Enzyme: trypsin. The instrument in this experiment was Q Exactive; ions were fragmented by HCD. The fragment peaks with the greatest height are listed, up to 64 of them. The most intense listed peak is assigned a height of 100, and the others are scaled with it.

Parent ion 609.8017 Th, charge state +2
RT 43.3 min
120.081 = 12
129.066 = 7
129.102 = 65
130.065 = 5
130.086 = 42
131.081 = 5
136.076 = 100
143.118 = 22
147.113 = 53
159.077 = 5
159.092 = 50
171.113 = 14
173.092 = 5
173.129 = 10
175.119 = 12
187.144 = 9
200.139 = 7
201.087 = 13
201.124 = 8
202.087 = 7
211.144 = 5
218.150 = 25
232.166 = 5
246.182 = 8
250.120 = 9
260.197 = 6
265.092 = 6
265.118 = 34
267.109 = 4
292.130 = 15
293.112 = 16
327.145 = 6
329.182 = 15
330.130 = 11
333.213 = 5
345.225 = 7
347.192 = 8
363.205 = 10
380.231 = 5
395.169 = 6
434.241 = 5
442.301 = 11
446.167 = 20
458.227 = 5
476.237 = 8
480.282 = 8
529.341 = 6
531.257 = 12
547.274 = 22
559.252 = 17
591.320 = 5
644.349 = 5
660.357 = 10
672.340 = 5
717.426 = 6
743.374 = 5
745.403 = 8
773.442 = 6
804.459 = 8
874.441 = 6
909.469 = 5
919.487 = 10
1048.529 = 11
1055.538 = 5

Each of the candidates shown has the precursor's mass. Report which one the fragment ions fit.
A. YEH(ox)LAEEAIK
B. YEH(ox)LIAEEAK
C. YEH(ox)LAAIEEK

Choice B (YEH(ox)LIAEEAK). Matched ions (b and y): 8 for A, 13 for B and 7 for C.

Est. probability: 90%
Fragment annotation: y1 +K (147.113), y2 +A (218.150), y3 +E (347.192), y4 +E (476.237), y5 +A (547.274), y6 +I (660.357), y7 +L (773.442), y9 +EH(ox) (1055.538), b2 +YE (293.112), b3 +H(ox) (446.167), b4 +L (559.252), b5 +I (672.340), b6 +A (743.374), y1-H2O (129.102), y1-NH3 (130.086), y2-H2O (200.139), y2-NH3 (201.124), y3-H2O (329.182), y4-H2O (458.227), y8-NH3 (909.469), a2 (265.118), a4 (531.257), int. AE-CO (173.092), int. AE (201.087), int. AEE (330.130), int. H(ox)LI (380.231), immonium Y (136.076)